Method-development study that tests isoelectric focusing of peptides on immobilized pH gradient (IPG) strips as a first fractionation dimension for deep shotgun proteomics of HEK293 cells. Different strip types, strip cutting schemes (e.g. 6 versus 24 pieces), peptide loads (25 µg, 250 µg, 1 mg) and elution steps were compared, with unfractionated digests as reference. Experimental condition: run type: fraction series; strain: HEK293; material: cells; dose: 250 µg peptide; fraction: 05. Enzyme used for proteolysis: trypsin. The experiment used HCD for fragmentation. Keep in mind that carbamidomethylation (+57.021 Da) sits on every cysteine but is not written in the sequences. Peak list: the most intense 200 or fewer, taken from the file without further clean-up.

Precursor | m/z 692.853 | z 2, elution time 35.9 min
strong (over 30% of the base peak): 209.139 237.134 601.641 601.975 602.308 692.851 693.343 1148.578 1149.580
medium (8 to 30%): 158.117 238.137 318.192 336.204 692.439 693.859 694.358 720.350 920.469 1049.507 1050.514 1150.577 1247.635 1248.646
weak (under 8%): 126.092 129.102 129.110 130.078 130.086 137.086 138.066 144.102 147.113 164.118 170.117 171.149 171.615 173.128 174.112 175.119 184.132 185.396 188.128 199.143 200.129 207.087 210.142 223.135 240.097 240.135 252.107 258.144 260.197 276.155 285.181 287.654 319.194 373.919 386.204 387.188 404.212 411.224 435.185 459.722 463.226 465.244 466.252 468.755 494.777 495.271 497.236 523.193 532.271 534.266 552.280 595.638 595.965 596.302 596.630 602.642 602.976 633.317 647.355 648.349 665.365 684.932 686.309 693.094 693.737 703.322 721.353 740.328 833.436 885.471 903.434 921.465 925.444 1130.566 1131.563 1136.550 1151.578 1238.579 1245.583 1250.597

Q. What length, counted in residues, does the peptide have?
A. The peptide is 12 residues long.

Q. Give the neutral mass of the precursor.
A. It is 1383.691 Da, since (m/z − 1.00728) × 2 gives that value.

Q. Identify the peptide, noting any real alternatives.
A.
1. HVVQ(deam)SISTQQEK, probability 99%

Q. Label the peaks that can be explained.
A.
mz,ion
209.139,a2
237.134,b2
1148.578,y10
1149.580,y10 iso1
692.851,prec^2+
318.192,b3-H2O
1049.507,y9
720.350,y6
1150.577,y10 iso2
920.469,y8
1248.646,y11 iso1
1247.635,y11
336.204,b3
1050.514,y9 iso1
238.137,b2 iso1
129.102,y1-H2O
633.317,y5
404.212,y3
465.244,b4
210.142,a2 iso1
130.086,y1-NH3
921.465,y8 iso1
721.353,y6 iso1
147.113,y1
833.436,y7
532.271,y4
552.280,b5
703.322,y6-NH3
387.188,y3-NH3
258.144,y2-H2O
1151.578,y10 iso3
386.204,y3-H2O
1131.563,y10-NH3
665.365,b6
1130.566,y10-H2O
903.434,y8-NH3
171.149,VV-CO internal
319.194,b3-H2O iso1
276.155,y2
647.355,b6-H2O
534.266,b5-H2O
466.252,b4 iso1
199.143,VV internal

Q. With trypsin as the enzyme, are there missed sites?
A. Zero missed sites.

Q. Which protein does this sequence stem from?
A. ATP synthase peripheral stalk subunit b, mitochondrial (ATP5PB, P24539), residues 222 to 233.

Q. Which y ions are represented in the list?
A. y1, y2, y3, y4, y5, y6, y7, y8, y9, y10 and y11.